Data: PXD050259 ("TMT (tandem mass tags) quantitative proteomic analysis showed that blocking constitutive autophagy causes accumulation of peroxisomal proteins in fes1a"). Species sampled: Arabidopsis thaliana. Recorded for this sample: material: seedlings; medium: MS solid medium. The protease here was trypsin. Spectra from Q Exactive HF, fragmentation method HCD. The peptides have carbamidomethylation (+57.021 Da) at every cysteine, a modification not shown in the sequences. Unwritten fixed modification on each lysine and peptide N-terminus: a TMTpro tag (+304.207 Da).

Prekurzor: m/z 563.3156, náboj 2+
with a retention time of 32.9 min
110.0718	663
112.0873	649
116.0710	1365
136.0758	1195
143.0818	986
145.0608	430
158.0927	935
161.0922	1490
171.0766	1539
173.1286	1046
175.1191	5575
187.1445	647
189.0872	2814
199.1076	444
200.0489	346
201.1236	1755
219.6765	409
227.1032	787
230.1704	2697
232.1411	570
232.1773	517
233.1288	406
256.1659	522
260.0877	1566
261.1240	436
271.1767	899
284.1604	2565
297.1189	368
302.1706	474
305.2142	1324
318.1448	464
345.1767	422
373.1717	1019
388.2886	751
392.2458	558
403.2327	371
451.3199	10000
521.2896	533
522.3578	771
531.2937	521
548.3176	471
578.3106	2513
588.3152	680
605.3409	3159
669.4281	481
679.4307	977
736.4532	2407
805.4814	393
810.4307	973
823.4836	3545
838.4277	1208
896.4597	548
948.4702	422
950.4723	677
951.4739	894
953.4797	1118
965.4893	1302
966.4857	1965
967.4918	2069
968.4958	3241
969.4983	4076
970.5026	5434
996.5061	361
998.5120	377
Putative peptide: SEGPYIR
Estimated confidence: 98%
Could also be: none
Calculated mass: 1124.6151 Da
Explained intensity: 24%
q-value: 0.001
Neutral mass: 1124.617 Da
Ion assignments: 175.12 y(1); 605.34 y(5); 578.31 b(3); 305.21 cleaved tag; 838.43 b(5); 136.08 Y immonium; 810.43 a(5); 158.09 y(1)-NH3; 271.18 y(2)-NH3; 588.32 y(5)-NH3; 112.09 R-NH3 immonium; 392.25 b(1); 521.29 b(2); 531.29 y(4)-NH3; 548.32 y(4); 318.14 GPY internal